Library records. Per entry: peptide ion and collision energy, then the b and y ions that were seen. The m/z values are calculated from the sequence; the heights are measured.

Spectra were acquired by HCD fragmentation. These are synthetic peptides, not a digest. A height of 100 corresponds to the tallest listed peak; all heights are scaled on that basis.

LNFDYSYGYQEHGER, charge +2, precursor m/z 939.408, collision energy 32
(175.119,20%) y1+ | (228.134,100%) b2+ | (304.162,6%) y2+ | (361.183,40%) y3+ | (375.203,13%) b3+ |
(459.707,1%) y7++ | (488.218,6%) y8++ | (490.230,25%) b4+ | (498.242,50%) y4+ | (569.749,8%) y9++ |
(613.265,11%) y10++ | (627.284,27%) y5+ | (653.293,5%) b5+ | (694.797,16%) y11++ | (740.325,4%) b6+ |
(752.310,7%) y12++ | (755.343,31%) y6+ | (825.845,15%) y13++ | (882.866,8%) y14++ | (903.388,1%) b7+ |
(918.406,24%) y7+ | (975.428,97%) y8+ | (1138.491,57%) y9+ | (1225.523,80%) y10+ | (1388.587,36%) y11+ |
(1503.614,24%) y12+ | (1517.633,2%) b12+ | (1650.682,11%) y13+

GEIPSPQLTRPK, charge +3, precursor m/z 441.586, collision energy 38
(147.113,16%) y1+ | (187.071,58%) b2+ | (244.166,25%) y2+ | (300.155,3%) b3+ | (371.732,6%) y6++ |
(397.208,2%) b4+ | (400.267,8%) y3+ | (420.259,100%) y7++ | (463.775,15%) y8++ | (501.314,45%) y4+ |
(512.301,6%) y9++ | (581.293,10%) b6+ | (614.398,85%) y5+ | (742.457,56%) y6+ | (839.510,60%) y7+ |
(926.542,26%) y8+ | (1023.595,3%) y9+

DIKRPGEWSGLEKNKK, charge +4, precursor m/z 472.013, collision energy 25
(147.113,11%) y1+ | (229.118,10%) b2+ | (257.161,2%) b4++ | (259.176,4%) y4++ | (323.698,1%) y5++ |
(389.251,4%) y3+ | (398.719,3%) b7++ | (452.267,2%) y8++ | (458.245,4%) y12+++ | (510.279,7%) y13+++ |
(517.346,4%) y4+ | (545.306,4%) y9++ | (552.978,100%) y14+++ | (563.786,12%) b10++ | (580.313,25%) b15+++ |
(590.672,3%) y15+++ | (620.328,6%) b11++ | (646.388,5%) y5+ | (684.849,5%) b12++

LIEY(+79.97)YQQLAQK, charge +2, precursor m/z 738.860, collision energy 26
(147.113,15%) y1+ | (227.175,57%) b2+ | (275.171,18%) y2+ | (346.208,44%) y3+ | (356.218,16%) b3+ |
(459.293,30%) y4+ | (587.351,31%) y5+ | (599.248,20%) b4+ | (625.776,42%) y9++ | (682.318,37%) y10++ |
(715.410,25%) y6+ | (762.311,7%) b5+ | (878.473,46%) y7+ | (890.370,6%) b6+ | (1018.428,11%) b7+ |
(1121.503,56%) y8+ | (1131.512,8%) b8+ | (1202.549,5%) b9+ | (1250.545,100%) y9+ | (1330.608,2%) b10+ |
(1363.629,5%) y10+

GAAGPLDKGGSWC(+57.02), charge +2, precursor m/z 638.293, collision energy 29
(129.066,17%) b2+ | (179.048,100%) y1+ | (200.103,14%) b3+ | (257.124,20%) b4+ | (354.177,2%) b5+ |
(365.128,22%) y2+ | (452.160,3%) y3+ | (467.261,5%) b6+ | (510.234,80%) y9++ | (538.745,25%) y10++ |
(566.203,4%) y5+ | (574.264,8%) y11++ | (582.288,4%) b7+ | (609.782,1%) y12++ | (694.298,13%) y6+ |
(710.383,2%) b8+ | (767.405,2%) b9+ | (809.325,39%) y7+ | (824.426,7%) b10+ | (911.458,21%) b11+ |
(922.409,19%) y8+ | (1019.461,56%) y9+ | (1076.483,30%) y10+ | (1097.537,19%) b12+ | (1147.520,7%) y11+

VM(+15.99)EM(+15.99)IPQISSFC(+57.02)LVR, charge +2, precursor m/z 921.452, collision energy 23
(175.119,6%) y1+ | (247.111,6%) b2+ | (274.187,2%) y2+ | (376.154,4%) b3+ | (523.189,19%) b4+ |
(547.302,4%) y4+ | (603.819,2%) y10++ | (636.273,65%) b5+ | (694.370,2%) y5+ | (781.403,6%) y6+ |
(798.400,8%) y13++ | (861.384,4%) b7+ | (868.435,21%) y7+ | (871.917,4%) y14++ | (974.469,12%) b8+ |
(981.519,6%) y8+ | (1061.501,2%) b9+ | (1109.577,2%) y9+ | (1206.630,100%) y10+ | (1319.714,6%) y11+ |
(1595.792,2%) y13+

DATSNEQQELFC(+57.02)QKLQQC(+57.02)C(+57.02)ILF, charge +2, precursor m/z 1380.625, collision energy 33
(166.086,5%) y1+ | (187.071,21%) b2+ | (279.170,29%) y2+ | (288.119,44%) b3+ | (375.151,12%) b4+ |
(392.254,4%) y3+ | (489.194,23%) b5+ | (552.285,13%) y4+ | (618.237,100%) b6+ | (746.295,41%) b7+ |
(874.354,39%) b8+ | (896.912,5%) b15++ | (960.941,7%) b16++ | (1003.396,59%) b9+ | (1007.981,5%) y15++ |
(1024.971,6%) b17++ | (1104.986,5%) b18++ | (1116.480,28%) b10+ | (1209.612,27%) y9+ | (1263.549,9%) b11+ |
(1337.670,7%) y10+ | (1497.701,4%) y11+

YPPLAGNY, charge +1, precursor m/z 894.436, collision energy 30
(261.123,46%) b2+ | (296.124,2%) y2+ | (353.146,1%) y3+ | (358.176,24%) b3+ | (424.183,4%) y4+ |
(471.260,25%) b4+ | (542.297,28%) b5+ | (599.319,9%) b6+ | (634.320,32%) y6+ | (713.362,11%) b7+ |
(731.372,100%) y7+

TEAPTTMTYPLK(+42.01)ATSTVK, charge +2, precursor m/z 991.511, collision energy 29
(147.113,2%) y1+ | (231.098,30%) b2+ | (302.135,11%) b3+ | (399.187,2%) b4+ | (434.261,3%) y4+ |
(535.309,11%) y5+ | (606.346,14%) y6+ | (732.323,3%) b7+ | (776.451,4%) y7+ | (840.948,24%) y15++ |
(876.466,3%) y16++ | (889.535,3%) y8+ | (986.588,100%) y9+ | (1149.651,40%) y10+ | (1250.699,50%) y11+ |
(1381.740,19%) y12+ | (1482.787,13%) y13+ | (1583.835,4%) y14+ | (1680.888,11%) y15+